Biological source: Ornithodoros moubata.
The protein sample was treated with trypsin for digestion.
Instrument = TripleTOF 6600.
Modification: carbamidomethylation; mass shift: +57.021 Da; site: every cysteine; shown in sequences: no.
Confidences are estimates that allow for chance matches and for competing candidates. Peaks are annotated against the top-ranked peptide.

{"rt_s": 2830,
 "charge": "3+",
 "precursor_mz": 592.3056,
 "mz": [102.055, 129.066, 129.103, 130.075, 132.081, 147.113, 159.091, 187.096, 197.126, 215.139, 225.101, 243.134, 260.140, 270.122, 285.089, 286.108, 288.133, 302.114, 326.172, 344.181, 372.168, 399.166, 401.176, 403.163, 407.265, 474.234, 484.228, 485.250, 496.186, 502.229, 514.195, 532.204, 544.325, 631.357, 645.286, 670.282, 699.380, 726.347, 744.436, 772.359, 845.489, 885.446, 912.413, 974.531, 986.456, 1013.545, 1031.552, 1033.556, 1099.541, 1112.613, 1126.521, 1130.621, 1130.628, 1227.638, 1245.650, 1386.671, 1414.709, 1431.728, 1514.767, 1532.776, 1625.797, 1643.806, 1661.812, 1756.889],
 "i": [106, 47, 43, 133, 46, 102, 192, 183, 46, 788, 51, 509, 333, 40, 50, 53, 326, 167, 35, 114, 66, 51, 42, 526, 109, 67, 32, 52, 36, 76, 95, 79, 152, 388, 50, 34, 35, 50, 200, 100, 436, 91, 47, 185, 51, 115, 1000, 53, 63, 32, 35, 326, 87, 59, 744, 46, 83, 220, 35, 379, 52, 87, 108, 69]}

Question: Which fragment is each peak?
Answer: 102.055 = immonium E | 129.103 = y1-H2O | 147.113 = y1 | 159.091 = immonium W | 215.139 = a2 | 243.134 = b2 | 260.140 = int(TW-CO) | 270.122 = int(TW-H2O) | 288.133 = int(TW) | 302.114 = int(WD) | 326.172 = b3-H2O | 344.181 = b3 | 372.168 = int(SHF) | 403.163 = int(TWD) | 407.265 = y3 | 485.250 = int(LSHF) | 502.229 = int(TWDV) | 532.204 = int(ETWD) | 544.325 = y4 | 631.357 = y5 | 645.286 = b5 | 726.347 = b6-H2O | 744.436 = y6 | 845.489 = y7 | 912.413 = b8-H2O | 974.531 = y8 | 1013.545 = y9-H2O | 1031.552 = y9 | 1112.613 = y10-H2O | 1130.621 = y10 | 1227.638 = y11-H2O | 1245.650 = y11 | 1414.709 = y12-NH3 | 1431.728 = y12 | 1514.767 = y13-H2O | 1532.776 = y13 | 1643.806 = y14-H2O | 1661.812 = y14

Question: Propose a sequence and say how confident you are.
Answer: LETWDVGETLSHFLK
Confidence: 0.99

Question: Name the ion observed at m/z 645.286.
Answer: The identity of the m/z 645.286 peak is b5: the first 5 residues (LETWD), charge 1+.

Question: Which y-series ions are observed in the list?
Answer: y1, y3, y4, y5, y6, y7, y8, y9, y10, y11, y12, y13 and y14.

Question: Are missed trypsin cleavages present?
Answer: None were missed.

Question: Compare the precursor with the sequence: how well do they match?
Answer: Theoretical m/z = 592.3052, thus error = +0.7 ppm.